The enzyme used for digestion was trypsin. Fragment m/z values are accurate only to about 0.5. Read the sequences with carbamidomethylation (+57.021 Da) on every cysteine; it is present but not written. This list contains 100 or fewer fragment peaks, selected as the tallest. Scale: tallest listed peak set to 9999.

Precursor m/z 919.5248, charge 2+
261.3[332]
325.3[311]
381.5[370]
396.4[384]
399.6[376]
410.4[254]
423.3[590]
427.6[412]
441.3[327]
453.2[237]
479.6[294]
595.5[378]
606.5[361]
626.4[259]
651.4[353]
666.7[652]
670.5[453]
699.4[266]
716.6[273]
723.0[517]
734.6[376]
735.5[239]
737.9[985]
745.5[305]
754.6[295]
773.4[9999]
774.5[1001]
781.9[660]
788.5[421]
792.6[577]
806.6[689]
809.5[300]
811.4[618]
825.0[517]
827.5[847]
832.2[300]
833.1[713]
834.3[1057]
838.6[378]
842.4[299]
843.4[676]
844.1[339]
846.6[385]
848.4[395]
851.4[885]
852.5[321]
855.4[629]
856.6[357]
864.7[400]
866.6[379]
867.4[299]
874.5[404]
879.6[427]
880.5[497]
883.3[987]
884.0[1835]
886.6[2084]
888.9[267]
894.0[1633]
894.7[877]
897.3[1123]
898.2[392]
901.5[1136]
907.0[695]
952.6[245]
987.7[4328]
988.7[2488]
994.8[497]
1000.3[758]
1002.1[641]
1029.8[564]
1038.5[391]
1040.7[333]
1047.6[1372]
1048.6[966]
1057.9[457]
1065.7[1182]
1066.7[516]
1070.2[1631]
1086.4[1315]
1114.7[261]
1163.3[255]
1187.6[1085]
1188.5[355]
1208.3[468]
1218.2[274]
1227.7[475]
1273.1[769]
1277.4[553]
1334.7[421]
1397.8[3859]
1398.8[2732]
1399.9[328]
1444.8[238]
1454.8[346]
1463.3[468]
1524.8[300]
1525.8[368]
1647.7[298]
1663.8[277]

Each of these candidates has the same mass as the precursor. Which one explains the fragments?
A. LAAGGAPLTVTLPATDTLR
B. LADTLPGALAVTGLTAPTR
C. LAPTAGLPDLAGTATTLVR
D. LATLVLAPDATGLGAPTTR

Candidate A, LAAGGAPLTVTLPATDTLR. The number of matched b and y ions is 17 for A, 4 for B, 3 for C and 7 for D.

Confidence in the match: almost certain
Ion assignments:
b6-18: 423.3
b6: 441.3
b8: 651.4
y7: 773.4
y7 isotope: 774.5
y17(2+): 827.5
b10: 851.4
b10 isotope: 852.5
y8: 886.6
b11: 952.6
y9: 987.7
y9 isotope: 988.7
b12-18: 1047.6
b12-18 isotope: 1048.6
b12: 1065.7
b12 isotope: 1066.7
y10: 1086.4
y11: 1187.6
y11 isotope: 1188.5
b15: 1334.7
y13: 1397.8
y13 isotope: 1398.8
y15: 1525.8
b18: 1663.8